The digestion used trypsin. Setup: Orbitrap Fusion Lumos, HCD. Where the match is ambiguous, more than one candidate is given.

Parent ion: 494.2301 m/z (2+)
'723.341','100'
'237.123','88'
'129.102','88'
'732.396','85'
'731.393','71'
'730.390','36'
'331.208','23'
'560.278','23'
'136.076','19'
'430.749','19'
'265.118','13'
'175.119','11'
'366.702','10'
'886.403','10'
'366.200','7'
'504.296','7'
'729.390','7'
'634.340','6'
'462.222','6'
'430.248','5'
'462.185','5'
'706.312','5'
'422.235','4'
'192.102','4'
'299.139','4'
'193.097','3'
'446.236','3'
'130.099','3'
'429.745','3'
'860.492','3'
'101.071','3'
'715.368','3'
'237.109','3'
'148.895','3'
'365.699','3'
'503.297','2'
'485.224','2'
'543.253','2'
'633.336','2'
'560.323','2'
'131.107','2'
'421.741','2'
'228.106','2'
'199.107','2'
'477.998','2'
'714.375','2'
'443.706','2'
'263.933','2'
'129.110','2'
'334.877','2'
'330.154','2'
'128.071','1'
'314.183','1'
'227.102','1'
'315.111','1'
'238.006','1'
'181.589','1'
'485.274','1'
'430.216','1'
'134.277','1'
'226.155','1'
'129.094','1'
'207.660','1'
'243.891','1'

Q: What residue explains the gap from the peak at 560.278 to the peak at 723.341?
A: Peak-to-peak difference 163.063; matches tyrosine (Y), residue mass 163.063.

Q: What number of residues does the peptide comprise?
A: Number of residues: 8.

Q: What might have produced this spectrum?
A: TYYNDGVR
ID confidence: almost certain, 99%

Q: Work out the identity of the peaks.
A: 175.119 y1 | 331.208 y3 | 446.236 y4 | 560.278 y5 | 723.341 y6 | 886.403 y7 | 443.706 y7++ | 265.118 b2 | 314.183 y3-NH3 | 543.253 y5-NH3 | 706.312 y6-NH3 | 237.123 a2 | 485.224 precursor-H2O++ | 136.076 immonium Y

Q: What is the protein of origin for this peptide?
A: LemA family protein (NVIE_017520, A0A060HLB9, Nitrososphaera viennensis), residues 145 to 152.

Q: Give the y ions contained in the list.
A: y1, y3, y4, y5, y6 and y7.

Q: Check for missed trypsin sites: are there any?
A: None.

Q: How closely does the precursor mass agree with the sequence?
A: The theoretical m/z is 494.2302, which gives an error of -0.1 ppm.